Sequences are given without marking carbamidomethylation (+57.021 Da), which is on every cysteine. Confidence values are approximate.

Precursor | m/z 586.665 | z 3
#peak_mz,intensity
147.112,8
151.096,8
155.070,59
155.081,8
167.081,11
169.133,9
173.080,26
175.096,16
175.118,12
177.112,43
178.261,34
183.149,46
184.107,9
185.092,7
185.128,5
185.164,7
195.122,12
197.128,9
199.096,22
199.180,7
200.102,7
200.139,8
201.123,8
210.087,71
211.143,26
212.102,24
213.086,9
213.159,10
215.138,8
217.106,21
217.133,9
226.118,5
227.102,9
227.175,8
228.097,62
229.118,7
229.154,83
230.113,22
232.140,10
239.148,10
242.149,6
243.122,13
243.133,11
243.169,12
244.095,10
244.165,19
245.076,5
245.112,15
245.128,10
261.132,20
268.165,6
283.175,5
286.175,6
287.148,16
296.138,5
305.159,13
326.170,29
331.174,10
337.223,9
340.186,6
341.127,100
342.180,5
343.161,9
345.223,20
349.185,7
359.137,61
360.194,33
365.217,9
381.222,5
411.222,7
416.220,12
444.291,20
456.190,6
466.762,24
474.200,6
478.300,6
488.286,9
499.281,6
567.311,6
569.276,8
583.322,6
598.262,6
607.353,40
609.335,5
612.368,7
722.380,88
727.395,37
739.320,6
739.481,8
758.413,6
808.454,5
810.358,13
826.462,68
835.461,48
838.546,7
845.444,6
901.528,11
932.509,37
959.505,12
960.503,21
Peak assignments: 175.118 y1, 177.112 b4-NH3++, 232.140 y2, 242.149 b3, 326.170 int(PLD), 345.223 y3, 444.291 y4, 466.762 y8++, 499.281 b5, 567.311 b11-H2O++, 607.353 y5, 612.368 b6, 722.380 y6, 727.395 b7, 808.454 b8-H2O, 826.462 b8, 835.461 y7, 932.509 y8
Peptide matches: {"AGIKELDVPLDYVLGR": "99%"}
Modified residues: none
Explained intensity: 28%
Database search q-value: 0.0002

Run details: enzyme=trypsin. How were the spectra acquired? On Orbitrap Fusion Lumos, using HCD.